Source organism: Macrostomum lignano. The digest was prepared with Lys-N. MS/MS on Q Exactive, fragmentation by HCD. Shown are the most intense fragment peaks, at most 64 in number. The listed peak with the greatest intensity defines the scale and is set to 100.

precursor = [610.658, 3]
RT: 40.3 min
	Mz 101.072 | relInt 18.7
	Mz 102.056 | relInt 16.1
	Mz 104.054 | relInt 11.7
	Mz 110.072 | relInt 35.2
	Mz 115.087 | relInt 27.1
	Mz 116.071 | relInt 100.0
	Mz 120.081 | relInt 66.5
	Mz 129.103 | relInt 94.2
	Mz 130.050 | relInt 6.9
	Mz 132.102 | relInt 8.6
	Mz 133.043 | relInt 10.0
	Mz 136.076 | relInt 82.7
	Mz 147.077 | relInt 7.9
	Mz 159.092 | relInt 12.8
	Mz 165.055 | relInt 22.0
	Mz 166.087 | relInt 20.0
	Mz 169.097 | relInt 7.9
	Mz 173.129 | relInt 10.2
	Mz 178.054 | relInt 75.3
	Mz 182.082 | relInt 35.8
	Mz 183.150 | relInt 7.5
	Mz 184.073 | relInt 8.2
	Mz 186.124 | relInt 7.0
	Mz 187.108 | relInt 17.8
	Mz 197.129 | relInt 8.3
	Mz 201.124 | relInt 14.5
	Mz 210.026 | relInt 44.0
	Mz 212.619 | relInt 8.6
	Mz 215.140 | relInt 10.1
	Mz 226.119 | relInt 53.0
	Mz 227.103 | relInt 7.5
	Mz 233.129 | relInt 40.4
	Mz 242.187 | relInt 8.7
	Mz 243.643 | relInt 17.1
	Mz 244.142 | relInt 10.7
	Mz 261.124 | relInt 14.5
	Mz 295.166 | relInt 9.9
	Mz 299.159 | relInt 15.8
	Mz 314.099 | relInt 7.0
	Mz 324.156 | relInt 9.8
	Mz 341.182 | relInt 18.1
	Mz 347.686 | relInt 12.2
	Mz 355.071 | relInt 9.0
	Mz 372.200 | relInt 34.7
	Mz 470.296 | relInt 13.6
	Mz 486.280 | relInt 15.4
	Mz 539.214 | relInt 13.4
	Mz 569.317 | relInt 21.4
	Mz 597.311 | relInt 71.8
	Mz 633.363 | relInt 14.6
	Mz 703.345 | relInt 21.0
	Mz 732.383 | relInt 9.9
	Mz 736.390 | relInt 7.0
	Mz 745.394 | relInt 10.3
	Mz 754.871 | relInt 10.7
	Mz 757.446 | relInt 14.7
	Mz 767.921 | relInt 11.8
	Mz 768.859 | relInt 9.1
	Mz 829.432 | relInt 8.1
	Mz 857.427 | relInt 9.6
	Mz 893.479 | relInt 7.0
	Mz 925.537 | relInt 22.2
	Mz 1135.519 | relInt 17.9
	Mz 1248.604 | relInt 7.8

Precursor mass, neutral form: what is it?
By the relation M = (m/z − 1.00728) × 3, M is 1828.952 Da.

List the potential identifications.
SRQPQPYYDIKLPQP
P(correct): 0.99
Other possibilities: -

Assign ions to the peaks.
y1	116.071
imm Y	136.076
b5	597.311
y2-18	226.119
b3	372.200
a5	569.317
imm Q	101.072
y3	341.182
b9	1135.519
b5^2	299.159
internal-DIKL	470.296
internal-PYYD	539.214
b6^2	347.686
b2	244.142
b12^2	745.394
y3-17	324.156
b7	857.427
a7	829.432
b10	1248.604
y2-17	227.103
b12-18^2	736.390